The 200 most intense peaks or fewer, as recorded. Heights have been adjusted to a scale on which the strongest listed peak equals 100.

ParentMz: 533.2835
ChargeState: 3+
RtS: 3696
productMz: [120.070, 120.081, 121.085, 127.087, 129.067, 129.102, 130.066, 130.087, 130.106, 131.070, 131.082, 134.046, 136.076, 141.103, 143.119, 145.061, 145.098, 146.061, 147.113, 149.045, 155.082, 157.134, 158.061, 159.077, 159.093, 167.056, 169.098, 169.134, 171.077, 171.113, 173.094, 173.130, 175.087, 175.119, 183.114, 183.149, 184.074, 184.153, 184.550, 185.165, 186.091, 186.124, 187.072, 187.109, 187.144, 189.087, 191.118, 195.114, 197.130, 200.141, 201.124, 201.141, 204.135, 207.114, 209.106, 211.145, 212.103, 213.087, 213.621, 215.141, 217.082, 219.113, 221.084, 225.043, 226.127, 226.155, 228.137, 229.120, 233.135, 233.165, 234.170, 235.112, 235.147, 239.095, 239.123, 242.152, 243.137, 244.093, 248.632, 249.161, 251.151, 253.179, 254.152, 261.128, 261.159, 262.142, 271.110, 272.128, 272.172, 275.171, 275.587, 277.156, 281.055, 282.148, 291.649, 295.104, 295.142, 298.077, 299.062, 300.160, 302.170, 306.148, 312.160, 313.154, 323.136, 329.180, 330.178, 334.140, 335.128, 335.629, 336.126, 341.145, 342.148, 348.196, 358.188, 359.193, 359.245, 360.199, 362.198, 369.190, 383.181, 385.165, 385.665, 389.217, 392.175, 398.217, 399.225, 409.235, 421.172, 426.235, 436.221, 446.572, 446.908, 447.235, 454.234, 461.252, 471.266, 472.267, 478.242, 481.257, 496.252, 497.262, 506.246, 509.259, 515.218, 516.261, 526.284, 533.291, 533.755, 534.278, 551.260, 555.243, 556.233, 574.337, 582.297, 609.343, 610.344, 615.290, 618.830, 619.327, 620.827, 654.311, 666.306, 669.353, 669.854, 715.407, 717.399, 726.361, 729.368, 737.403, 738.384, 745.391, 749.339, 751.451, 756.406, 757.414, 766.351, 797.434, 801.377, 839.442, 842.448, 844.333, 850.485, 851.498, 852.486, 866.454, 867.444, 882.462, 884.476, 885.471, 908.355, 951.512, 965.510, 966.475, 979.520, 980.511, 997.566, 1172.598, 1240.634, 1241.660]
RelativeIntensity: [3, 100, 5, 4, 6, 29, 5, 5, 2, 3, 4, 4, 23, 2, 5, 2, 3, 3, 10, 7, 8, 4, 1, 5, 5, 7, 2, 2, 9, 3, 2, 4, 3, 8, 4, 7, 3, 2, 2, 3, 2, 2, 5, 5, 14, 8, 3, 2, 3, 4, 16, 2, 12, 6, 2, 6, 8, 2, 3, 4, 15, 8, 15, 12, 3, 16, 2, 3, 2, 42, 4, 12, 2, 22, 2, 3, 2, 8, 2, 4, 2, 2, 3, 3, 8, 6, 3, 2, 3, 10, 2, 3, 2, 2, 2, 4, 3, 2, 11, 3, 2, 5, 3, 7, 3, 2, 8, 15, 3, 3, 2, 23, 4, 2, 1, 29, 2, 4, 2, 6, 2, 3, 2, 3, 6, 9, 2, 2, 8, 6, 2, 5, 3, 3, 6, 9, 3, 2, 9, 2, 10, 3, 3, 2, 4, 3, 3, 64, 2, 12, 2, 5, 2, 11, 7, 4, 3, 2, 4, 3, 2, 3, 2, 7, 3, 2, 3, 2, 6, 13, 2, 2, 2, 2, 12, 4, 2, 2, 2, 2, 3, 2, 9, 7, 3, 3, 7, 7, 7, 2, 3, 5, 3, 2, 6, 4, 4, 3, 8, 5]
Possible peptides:
- IFPGGEIQFLHPKD: 99%
Modifications: none; Calculated mass: 1596.8300 Da; Explained intensity: 30%; Backbone bonds with an ion: 10 of 13; Precursor neutral mass: 1596.829 Da; Peptide ends: one end was not made by the enzyme; Residues the ladder does not order: I1-F2, G4-E6
Fragment annotation: imm(F) (120.08), imm(F) 13C (121.09), y1 (134.05), internal-PGG (212.10), a2 (233.17), a2 13C (234.17), internal-GGE (244.09), y4²⁺ (248.63), b2 (261.16), y2 (262.14), internal-PGGE (341.15), internal-PGGE 13C (342.15), y3 (359.19), y3 13C (360.20), y12³⁺ (446.57), y12³⁺ 13C (446.91), internal-PGGEI (454.23), y4-H2O (478.24), y4 (496.25), internal-QFLH (526.28), y5 (609.34), y5 13C (610.34), y11²⁺ (620.83), y12²⁺ (669.35), y12²⁺ 13C (669.85), y6-H2O (738.38), y6 (756.41), y6 13C (757.41), b8 (842.45), y7-H2O (866.45), y7-NH3 (867.44), y7 (884.48), y8-H2O (979.52), y8-NH3 (980.51), y8 (997.57), y11 (1240.63)

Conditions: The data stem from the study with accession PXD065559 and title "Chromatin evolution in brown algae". Nuclei isolation and acid extraction of histones, TCA precipitation, short run on 14% SDS-PAGE, in-gel trypsin digestion; nanoLC-MS/MS on C18 with Orbitrap Astral (DDA, HCD) or Orbitrap Exploris 480. Sample details: organism: Undaria pinnatifida; medium: Provasoli enriched seawater; extract: acid-extracted histones, in-gel trypsin digest; method: Orbitrap Astral, data-dependent acquisition. Digested with trypsin. Fragmented by HCD.